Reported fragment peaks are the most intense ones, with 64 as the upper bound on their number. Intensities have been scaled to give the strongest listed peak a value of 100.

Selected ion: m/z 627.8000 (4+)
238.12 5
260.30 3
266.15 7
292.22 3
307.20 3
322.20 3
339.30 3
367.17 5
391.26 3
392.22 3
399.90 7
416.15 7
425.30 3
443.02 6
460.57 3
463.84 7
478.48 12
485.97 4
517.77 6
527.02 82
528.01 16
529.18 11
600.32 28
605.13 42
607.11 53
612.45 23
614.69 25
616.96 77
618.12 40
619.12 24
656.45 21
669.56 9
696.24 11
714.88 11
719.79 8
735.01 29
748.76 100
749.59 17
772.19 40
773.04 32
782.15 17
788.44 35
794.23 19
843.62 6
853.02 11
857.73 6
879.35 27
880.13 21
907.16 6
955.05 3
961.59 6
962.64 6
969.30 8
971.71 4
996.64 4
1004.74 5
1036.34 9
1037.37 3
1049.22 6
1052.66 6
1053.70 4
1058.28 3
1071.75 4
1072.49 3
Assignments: 307.20 (y2), 463.84 (y8^2), 907.16 (y15^2), 605.13 (y15^3), 971.71 (y16^2), 1036.34 (y17^2), 1071.75 (y18^2), 714.88 (y18^3), 748.76 (y19^3), 772.19 (y20^3), 266.15 (b2), 367.17 (b3), 696.24 (b6), 656.45 (b11^2), 669.56 (b17^3), 788.44 (b20^3), 238.12 (a2), 339.30 (a3)
Proposed peptides:
1) (+57.02)-HATAEEVEEEERDRIPGPVC(+57.02)K | 70%
2) H(+57.02)ATAEEVEEEERDRIPGPVC(+57.02)K | 15%
3) other | 15%
Precursor neutral mass: 2507.171 Da

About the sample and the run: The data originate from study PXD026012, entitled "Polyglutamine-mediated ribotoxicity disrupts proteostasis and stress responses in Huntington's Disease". The study's record names Homo sapiens and Mus musculus. The sample: method: CID, ion trap MS/MS peak list (MaxQuant). Digested with trypsin. Fragment m/z values are accurate only to about 0.5.